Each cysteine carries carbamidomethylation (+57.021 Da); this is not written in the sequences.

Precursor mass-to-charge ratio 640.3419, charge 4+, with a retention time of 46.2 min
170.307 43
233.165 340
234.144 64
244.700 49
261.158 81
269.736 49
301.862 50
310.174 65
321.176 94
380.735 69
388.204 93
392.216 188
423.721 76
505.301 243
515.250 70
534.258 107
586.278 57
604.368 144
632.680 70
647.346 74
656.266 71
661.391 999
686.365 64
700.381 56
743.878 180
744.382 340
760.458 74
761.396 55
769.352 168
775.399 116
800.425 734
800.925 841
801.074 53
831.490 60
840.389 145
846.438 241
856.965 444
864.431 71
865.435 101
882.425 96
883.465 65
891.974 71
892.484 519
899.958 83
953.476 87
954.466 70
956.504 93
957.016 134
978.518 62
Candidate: FIADSLQAIIDRDGPDAVGVIASSK
Reliability: 99%
Competing matches: none
Mods: none; Formula: C112H184N30O38; Monoisotopic mass: 2557.3388 Da; Precursor mass error: -0.1 ppm; Explained intensity: 74%; Source protein: Putative formate dehydrogenase (FEAC_13830, A0A0D8FUU6); Protein positions: 337-361; Organism: Ferrimicrobium acidiphilum; Order taken from the database: F1-I2, A3-S5, R12-D16, S24-K25
Matched peaks: 233.165 a2, 234.144 y2, 261.158 b2, 321.176 y3, 380.735 y8^2, 392.216 y4, 505.301 y5, 534.258 b5, 604.368 y6, 647.346 b6, 661.391 y7, 686.365 y14^2, 743.878 y15^2, 760.458 y8, 775.399 b7, 800.425 y16^2, 800.925 y16^2 13C, 831.490 y9, 846.438 b8, 856.965 y17^2, 864.431 b16^2, 883.465 y18-H2O^2, 892.484 y18^2, 899.958 b17^2, 956.504 y19^2

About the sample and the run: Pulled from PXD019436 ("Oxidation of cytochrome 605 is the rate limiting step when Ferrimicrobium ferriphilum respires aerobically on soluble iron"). Sample from Ferrimicrobium acidiphilum DSM 19497. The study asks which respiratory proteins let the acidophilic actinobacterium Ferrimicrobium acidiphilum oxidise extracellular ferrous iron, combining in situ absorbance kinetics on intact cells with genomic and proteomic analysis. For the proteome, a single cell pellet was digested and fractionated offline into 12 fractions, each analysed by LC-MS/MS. Experimental condition: strain: DSM 19497; material: cells. Proteins were subjected to digestion with trypsin. Precursors were fragmented using HCD; instrument: Orbitrap Fusion.